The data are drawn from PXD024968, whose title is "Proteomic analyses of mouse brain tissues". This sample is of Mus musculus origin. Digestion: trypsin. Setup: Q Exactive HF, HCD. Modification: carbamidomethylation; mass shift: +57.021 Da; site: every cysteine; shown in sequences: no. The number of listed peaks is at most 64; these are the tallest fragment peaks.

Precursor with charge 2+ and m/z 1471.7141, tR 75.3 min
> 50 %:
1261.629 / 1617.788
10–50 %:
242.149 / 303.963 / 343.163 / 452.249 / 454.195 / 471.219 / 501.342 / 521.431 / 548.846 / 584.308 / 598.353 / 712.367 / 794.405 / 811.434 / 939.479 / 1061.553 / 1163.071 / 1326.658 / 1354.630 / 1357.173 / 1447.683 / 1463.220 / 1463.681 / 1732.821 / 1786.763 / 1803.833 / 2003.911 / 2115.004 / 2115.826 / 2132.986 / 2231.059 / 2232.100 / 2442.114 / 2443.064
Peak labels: 501.342 [y4], 1061.553 [y8], 1261.629 [y10], 1447.683 [y12], 1617.788 [y14], 1732.821 [y15], 1803.833 [y16], 2003.911 [y18], 2231.059 [y20], 1357.173 [y24++], 343.163 [b3], 471.219 [b4], 584.308 [b5], 712.367 [b6], 811.434 [b7], 939.479 [b8], 2442.114 [b22], 598.353 [y5-H2O], 2115.004 [y19-NH3], 454.195 [b4-NH3], 794.405 [b7-NH3], 1463.220 [prec-NH3++], 242.149 [internal LQ]
Top hit: NDLQLQVQAEADGLADAEERCDQLIK
Probability: 99%
Mods: only the fixed ones
Error: +1.7 ppm
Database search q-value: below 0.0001